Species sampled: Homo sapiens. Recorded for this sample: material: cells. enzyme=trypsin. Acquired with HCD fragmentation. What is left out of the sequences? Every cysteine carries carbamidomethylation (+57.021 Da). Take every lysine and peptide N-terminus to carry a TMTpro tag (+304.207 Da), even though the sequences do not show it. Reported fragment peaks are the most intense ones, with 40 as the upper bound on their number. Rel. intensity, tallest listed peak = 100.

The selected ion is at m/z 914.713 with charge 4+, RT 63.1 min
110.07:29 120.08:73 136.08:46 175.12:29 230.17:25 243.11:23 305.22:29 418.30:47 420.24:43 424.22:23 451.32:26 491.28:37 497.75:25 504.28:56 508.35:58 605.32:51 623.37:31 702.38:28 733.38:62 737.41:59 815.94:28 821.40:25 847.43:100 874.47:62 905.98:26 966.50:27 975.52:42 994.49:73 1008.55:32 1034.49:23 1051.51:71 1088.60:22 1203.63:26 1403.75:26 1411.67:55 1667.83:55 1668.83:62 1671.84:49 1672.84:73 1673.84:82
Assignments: y1 +K 451.32, y2 +G 508.35, y3 +N(deam) 623.37, y4 +N 737.41, y5 +H 874.47, y6 +T 975.52, y7 +L 1088.60, y8 +D 1203.63, y10 +SL 1403.75, y10 2+ 702.38, y12 2+ +NL 815.94, y16 2+ 1008.55, b1 +D 420.24, b2 +A 491.28, b3 +N 605.32, b4 +Q 733.38, b5 +N 847.43, b6 +F 994.49, b7 +G 1051.51, b7-NH3 1034.49, a6 966.50, internal NQ 243.11, immonium H 110.07, immonium F 120.08, immonium Y 136.08, whole tag 305.22
Top candidate: DANQNFGPSYNQGQTVNLSLDLTHNN(deam)GK
Estimated confidence: firm, 99%
PTMs: deamidation on N26
Chemical formula: C144[13C]14H245N41[15N]4O54
Share of listed intensity explained: 64%
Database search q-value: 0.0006
Protein: Rho GTPase-activating protein 12 (ARHGAP12, Q8IWW6)
Species: Homo sapiens
Measured neutral mass: 3654.823 Da
Residues whose order the peaks leave open: P8-Q12, G13-V16, N17-L18, S19-L20